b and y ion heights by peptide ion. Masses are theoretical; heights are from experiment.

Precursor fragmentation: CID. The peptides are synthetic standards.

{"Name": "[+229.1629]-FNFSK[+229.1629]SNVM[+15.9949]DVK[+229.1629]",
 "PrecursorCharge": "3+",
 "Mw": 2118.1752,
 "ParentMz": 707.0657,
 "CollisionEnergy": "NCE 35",
 "MZ": [376.2757, 475.3441, 642.3611, 691.8953, 697.9075, 822.9265, 872.4606, 950.5178],
 "y": [25, 100, 75, 50, 50, 75, 50, 75],
 "assignment": ["y1", "y2", "b7(2+)", "b8(2+)", "y8(2+)", "b10(2+)", "b11(2+)", "y6"]}

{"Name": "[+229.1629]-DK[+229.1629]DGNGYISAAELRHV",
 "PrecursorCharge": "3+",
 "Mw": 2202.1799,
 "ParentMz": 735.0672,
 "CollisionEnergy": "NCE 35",
 "MZ": [255.1452, 345.1971, 351.7312, 409.2446, 411.2463, 437.7554, 441.7432, 494.7768, 498.2853, 523.2875, 524.3303, 579.8170, 604.8192, 608.3276, 653.3729, 661.3613, 665.3491, 693.8599, 702.4550, 704.8773, 724.4100, 740.3958, 775.9144, 795.4471, 817.4820, 840.4357, 874.5035, 882.4792, 896.9777, 930.0023, 975.0283, 988.5464, 995.5632, 1043.5577, 1045.5679, 1158.6266, 1208.6312, 1215.6481, 1321.7152, 1386.7124],
 "y": [3, 8, 2, 53, 3, 2, 2, 12, 2, 25, 37, 7, 43, 3, 13, 32, 2, 5, 100, 20, 12, 27, 22, 12, 8, 62, 3, 37, 13, 17, 18, 5, 27, 2, 3, 7, 2, 3, 2, 13],
 "assignment": ["y2", "b1", "b2(2+)", "b3(2+)", "y3", "b4(2+)", "y8(2+)", "b5(2+)", "y9(2+)", "b6(2+)", "y4", "y10(2+)", "b7(2+)", "y11(2+)", "y5", "b8(2+)", "y12(2+)", "y13(2+)", "b2", "b9(2+)", "y6", "b10(2+)", "b11(2+)", "y7", "b3", "b12(2+)", "b4", "y8", "b13(2+)", "y15(2+)", "b14(2+)", "b5", "y9", "b15(2+)", "b6", "y10", "b7", "y11", "b8", "y13"]}

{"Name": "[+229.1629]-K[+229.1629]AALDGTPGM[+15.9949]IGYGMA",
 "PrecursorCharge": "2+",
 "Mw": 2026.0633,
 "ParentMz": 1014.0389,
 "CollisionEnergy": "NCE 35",
 "MZ": [441.1802, 498.2017, 587.4281, 606.8713, 611.2858, 635.3820, 658.4652, 708.8997, 729.5023, 758.3212, 765.4417, 793.9525, 815.3427, 842.5864, 875.4841, 903.9949, 912.3954, 957.6133, 969.5151, 1014.6348, 1070.4645, 1115.6825, 1185.4915, 1212.7352, 1269.7567, 1298.5756, 1369.6127, 1416.7921, 1440.6498, 1529.8762],
 "y": [1, 2, 10, 3, 6, 13, 6, 18, 15, 3, 24, 31, 4, 12, 39, 47, 64, 100, 55, 1, 19, 75, 3, 1, 8, 2, 1, 7, 2, 4],
 "assignment": ["y4", "y5", "b1", "b8(2+)", "y6", "b9(2+)", "b2", "b10(2+)", "b3", "y7", "b11(2+)", "b12(2+)", "y8", "b4", "b13(2+)", "b14(2+)", "y9", "b5", "b15(2+)", "b6", "y11", "b7", "y12", "b8", "b9", "y13", "y14", "b10", "y15", "b11"]}

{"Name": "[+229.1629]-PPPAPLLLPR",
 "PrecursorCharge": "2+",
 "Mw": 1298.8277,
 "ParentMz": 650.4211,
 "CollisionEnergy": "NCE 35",
 "MZ": [272.1717, 327.2230, 354.7420, 385.2558, 424.2757, 487.3133, 498.3398, 592.3656, 611.4239, 708.4767, 779.5138, 802.5024, 876.5665, 915.5865, 973.6193, 1028.6705, 1125.7234],
 "y": [6, 3, 1, 3, 1, 9, 3, 25, 1, 12, 3, 20, 25, 22, 100, 31, 5],
 "assignment": ["y2", "b1", "y6(2+)", "y3", "b2", "y9(2+)", "y4", "b4", "y5", "y6", "y7", "b6", "y8", "b7", "y9", "b8", "b9"]}

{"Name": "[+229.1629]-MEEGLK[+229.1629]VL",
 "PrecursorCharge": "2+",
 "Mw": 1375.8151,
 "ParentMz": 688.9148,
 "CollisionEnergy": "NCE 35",
 "MZ": [231.1703, 361.2107, 444.2918, 490.2533, 508.8131, 573.8333, 588.4282, 619.2959, 623.3675, 676.3173, 701.5123, 758.5338, 789.4014, 887.5764, 1016.6190],
 "y": [3, 14, 1, 27, 3, 84, 15, 31, 100, 5, 4, 33, 11, 25, 22],
 "assignment": ["y2", "b1", "y6(2+)", "b2", "y7(2+)", "b6(2+)", "y3", "b3", "b7(2+)", "b4", "y4", "y5", "b5", "y6", "y7"]}

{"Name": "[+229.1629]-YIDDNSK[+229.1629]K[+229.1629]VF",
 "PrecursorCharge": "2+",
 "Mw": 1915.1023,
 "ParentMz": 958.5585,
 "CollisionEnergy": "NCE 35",
 "MZ": [393.2336, 506.3176, 533.8549, 590.8763, 621.3445, 622.4125, 647.8558, 648.3898, 705.9033, 736.3715, 762.4453, 826.4847, 850.4144, 876.0190, 937.4465, 979.6705, 1066.7025, 1180.7454, 1294.7043, 1295.7723, 1410.7993, 1523.8834],
 "y": [23, 12, 2, 59, 60, 17, 5, 50, 8, 73, 11, 100, 8, 91, 6, 8, 11, 71, 12, 61, 19, 14],
 "assignment": ["b1", "b2", "y5(2+)", "y6(2+)", "b3", "y3", "b7(2+)", "y7(2+)", "y8(2+)", "b4", "y9(2+)", "b8(2+)", "b5", "b9(2+)", "b6", "y4", "y5", "y6", "b7", "y7", "y8", "y9"]}

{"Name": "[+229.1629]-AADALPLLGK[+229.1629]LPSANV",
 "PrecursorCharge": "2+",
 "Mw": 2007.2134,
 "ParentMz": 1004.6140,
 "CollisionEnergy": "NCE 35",
 "MZ": [301.2073, 372.2444, 487.2714, 507.8109, 558.3085, 600.3351, 620.8950, 669.4213, 671.3926, 704.9500, 725.9634, 761.4921, 768.4453, 810.0184, 853.5345, 854.5140, 881.5294, 889.0530, 946.0745, 957.5930, 994.6135, 1014.6145, 1051.6349, 1127.6986, 1240.7826, 1337.8354, 1408.8928, 1450.9194, 1521.9769, 1636.9835, 1708.0206],
 "y": [2, 4, 43, 2, 22, 2, 2, 6, 45, 8, 2, 35, 5, 9, 27, 9, 19, 39, 100, 15, 7, 12, 3, 8, 4, 43, 7, 3, 20, 2, 2],
 "assignment": ["b1", "b2", "b3", "y8(2+)", "b4", "y6", "y10(2+)", "y11(2+)", "b5", "b10(2+)", "y12(2+)", "b11(2+)", "b6", "b12(2+)", "b13(2+)", "y15(2+)", "b7", "b14(2+)", "b15(2+)", "y7", "b8", "y8", "b9", "y9", "y10", "y11", "b10", "y12", "b11", "y14", "y15"]}

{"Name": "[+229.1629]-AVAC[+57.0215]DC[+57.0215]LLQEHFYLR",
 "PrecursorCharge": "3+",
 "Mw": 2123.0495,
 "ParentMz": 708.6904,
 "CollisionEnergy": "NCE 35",
 "MZ": [288.2030, 301.2073, 368.2005, 400.2757, 432.7218, 451.2664, 471.3128, 496.7511, 553.2931, 598.3348, 609.8351, 631.3435, 689.8505, 735.3937, 746.3704, 747.3639, 763.8683, 827.3793, 837.4025, 862.8978, 864.4363, 906.4011, 912.4320, 918.9341, 975.4762, 992.4948, 1019.4852, 1105.5789, 1132.5692, 1218.6630, 1260.6278, 1378.6936, 1389.6704],
 "y": [7, 8, 13, 20, 2, 31, 40, 5, 27, 60, 8, 25, 100, 72, 55, 21, 45, 4, 35, 12, 74, 61, 10, 47, 47, 85, 56, 43, 28, 5, 8, 2, 11],
 "assignment": ["y2", "b1", "y5(2+)", "b2", "y6(2+)", "y3", "b3", "y7(2+)", "y8(2+)", "y4", "y9(2+)", "b4", "y10(2+)", "y5", "b5", "y11(2+)", "b11(2+)", "y12(2+)", "b12(2+)", "y13(2+)", "y6", "b6", "y14(2+)", "b13(2+)", "b14(2+)", "y7", "b7", "y8", "b8", "y9", "b9", "y10", "b10"]}

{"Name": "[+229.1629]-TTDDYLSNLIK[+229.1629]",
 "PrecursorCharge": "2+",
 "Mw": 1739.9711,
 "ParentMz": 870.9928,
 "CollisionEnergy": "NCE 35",
 "MZ": [331.2179, 376.2757, 432.2656, 489.3598, 547.2925, 602.4438, 662.3195, 716.4868, 803.5188, 825.3828, 916.6029, 938.4669, 1025.4989, 1079.6663, 1139.5417, 1194.6931, 1252.6259, 1309.7201, 1365.7100, 1410.7678],
 "y": [6, 42, 5, 20, 63, 11, 100, 15, 34, 23, 15, 25, 9, 86, 17, 51, 23, 6, 31, 11],
 "assignment": ["b1", "y1", "b2", "y2", "b3", "y3", "b4", "y4", "y5", "b5", "y6", "b6", "b7", "y7", "b8", "y8", "b9", "y9", "b10", "y10"]}

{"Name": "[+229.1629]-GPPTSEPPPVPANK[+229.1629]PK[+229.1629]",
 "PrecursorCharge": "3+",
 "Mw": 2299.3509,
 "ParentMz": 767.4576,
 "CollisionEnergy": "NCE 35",
 "MZ": [287.1917, 376.2757, 384.2444, 415.7968, 472.8183, 473.3285, 481.2972, 508.3369, 556.8632, 582.3448, 606.3975, 654.9238, 669.3769, 703.4502, 751.9766, 798.4195, 816.4979, 830.5864, 860.0139, 895.4723, 910.5377, 914.5221, 944.6293, 959.0641, 963.0485, 992.5250, 1007.5905, 1015.6664, 1089.5778, 1112.7192, 1188.6462, 1211.7876, 1308.8403, 1356.7361, 1405.8932, 1502.9459],
 "y": [2, 25, 2, 7, 8, 30, 1, 2, 79, 11, 2, 14, 15, 48, 99, 100, 2, 4, 2, 15, 4, 44, 7, 3, 23, 3, 13, 5, 1, 64, 26, 3, 9, 1, 3, 2],
 "assignment": ["b1", "y1", "b2", "y3(2+)", "y4(2+)", "y2", "b3", "y5(2+)", "y6(2+)", "b4", "y7(2+)", "y8(2+)", "b5", "y9(2+)", "y10(2+)", "b6", "y11(2+)", "y3", "y12(2+)", "b7", "y13(2+)", "b14(2+)", "y4", "y14(2+)", "b15(2+)", "b8", "y15(2+)", "y5", "b9", "y6", "b10", "y7", "y8", "b12", "y9", "y10"]}

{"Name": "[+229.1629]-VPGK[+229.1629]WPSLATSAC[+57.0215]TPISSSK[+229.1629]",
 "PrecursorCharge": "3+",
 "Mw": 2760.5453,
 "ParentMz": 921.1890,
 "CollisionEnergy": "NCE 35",
 "MZ": [329.2386, 375.7316, 376.2757, 420.7890, 424.2580, 463.3078, 474.7818, 513.8287, 550.3398, 562.3550, 590.3157, 605.8711, 637.3718, 662.4131, 684.3555, 697.9316, 719.8741, 748.4555, 750.4559, 776.4161, 791.9715, 819.9321, 827.4901, 840.5707, 847.5087, 868.4585, 907.5054, 948.5563, 958.0292, 961.4982, 1006.5556, 1026.6500, 1063.0977, 1106.6136, 1108.5870, 1123.7029, 1140.1271, 1150.1296, 1168.6378, 1179.6241, 1193.6456, 1210.7349, 1217.1642, 1266.6561, 1323.8190, 1367.7039, 1394.8561, 1438.7410, 1495.9037, 1551.8250, 1735.9098, 1915.0511],
 "y": [16, 1, 14, 2, 2, 5, 2, 6, 8, 1, 1, 10, 20, 17, 3, 11, 2, 27, 8, 3, 20, 5, 34, 5, 73, 7, 9, 16, 39, 2, 2, 8, 6, 6, 19, 2, 4, 3, 4, 11, 4, 2, 100, 14, 2, 7, 3, 6, 2, 1, 3, 1],
 "assignment": ["b1", "y5(2+)", "y1", "b4(2+)", "y6(2+)", "y2", "y7(2+)", "b5(2+)", "y3", "b6(2+)", "y9(2+)", "b7(2+)", "y4", "b8(2+)", "y11(2+)", "b9(2+)", "y12(2+)", "b10(2+)", "y5", "y13(2+)", "b11(2+)", "y14(2+)", "b12(2+)", "b4", "y6", "y15(2+)", "b13(2+)", "y7", "b14(2+)", "y16(2+)", "b15(2+)", "b5", "b16(2+)", "b17(2+)", "y8", "b6", "y17(2+)", "b18(2+)", "y18(2+)", "y9", "b19(2+)", "b7", "y19(2+)", "y10", "b8", "y11", "b9", "y12", "b10", "y13", "y15", "b14"]}